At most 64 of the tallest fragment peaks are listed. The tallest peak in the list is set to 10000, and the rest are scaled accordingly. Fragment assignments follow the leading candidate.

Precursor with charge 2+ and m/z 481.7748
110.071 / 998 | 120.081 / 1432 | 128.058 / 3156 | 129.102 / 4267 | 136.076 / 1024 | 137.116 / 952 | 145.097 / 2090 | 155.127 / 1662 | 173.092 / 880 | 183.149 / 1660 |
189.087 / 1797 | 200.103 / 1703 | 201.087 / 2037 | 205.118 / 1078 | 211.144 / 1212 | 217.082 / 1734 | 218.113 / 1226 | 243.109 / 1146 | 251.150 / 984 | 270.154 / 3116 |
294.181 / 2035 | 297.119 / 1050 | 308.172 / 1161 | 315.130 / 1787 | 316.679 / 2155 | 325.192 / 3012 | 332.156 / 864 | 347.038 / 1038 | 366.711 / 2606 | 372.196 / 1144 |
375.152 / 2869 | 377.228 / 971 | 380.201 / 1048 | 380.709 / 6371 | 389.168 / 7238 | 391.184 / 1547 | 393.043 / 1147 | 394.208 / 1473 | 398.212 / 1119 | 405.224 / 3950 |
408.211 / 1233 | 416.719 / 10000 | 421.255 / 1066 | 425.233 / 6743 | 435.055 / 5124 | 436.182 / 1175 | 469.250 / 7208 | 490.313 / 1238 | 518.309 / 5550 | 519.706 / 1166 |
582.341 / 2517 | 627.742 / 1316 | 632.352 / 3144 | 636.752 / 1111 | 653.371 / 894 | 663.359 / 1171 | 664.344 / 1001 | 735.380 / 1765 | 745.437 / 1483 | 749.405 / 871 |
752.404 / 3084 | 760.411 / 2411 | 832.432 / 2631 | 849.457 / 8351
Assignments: 218.113 y2 | 332.156 y3 | 752.404 y7 | 849.457 y8 | 425.233 y8^2+ | 211.144 b2 | 518.309 b5 | 745.437 b7 | 200.103 y2-H2O | 201.087 y2-NH3 | 315.130 y3-NH3 | 664.344 y6-NH3 | 735.380 y7-NH3 | 832.432 y8-NH3 | 416.719 y8-NH3^2+ | 183.149 a2 | 490.313 a5 | 308.172 int(AVH) | 405.224 int(PAVH) | 421.255 int(AVHI) | 632.352 int(PAVHIN) | 110.071 immonium H
Putative peptide: IPAVHINQA
Conf.: 65%
Also possible: IPAHVNLGAA, 30%
Precursor neutral mass: 961.535 Da

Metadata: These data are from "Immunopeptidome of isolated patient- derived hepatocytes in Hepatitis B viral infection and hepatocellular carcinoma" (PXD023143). The sample under study is from Homo sapiens. Sample conditions: extract: HLA-I bound peptides (immunoprecipitation). Undigested sample; no protease applied. The mass spectrometer used was Orbitrap Fusion Lumos, with HCD as the fragmentation method.